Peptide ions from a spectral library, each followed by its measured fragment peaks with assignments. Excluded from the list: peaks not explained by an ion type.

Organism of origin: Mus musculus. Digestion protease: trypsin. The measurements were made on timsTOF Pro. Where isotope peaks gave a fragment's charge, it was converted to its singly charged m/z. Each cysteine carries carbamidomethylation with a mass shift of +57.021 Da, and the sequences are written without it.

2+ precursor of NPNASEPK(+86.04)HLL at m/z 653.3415
382.246(15) <y3>
397.182(23) <b4>
484.219(15) <b5>
613.257(22) <b6>
693.430(110) <y5>
822.474(29) <y6>
909.508(90) <y7>
980.541(36) <y8>
1061.503(40) <b9>
1094.588(15) <y9>
1157.570(17) <b10-17>
1174.579(90) <b10>
1191.637(67) <y10>
1305.678(999) <parent>
Reliability: 90%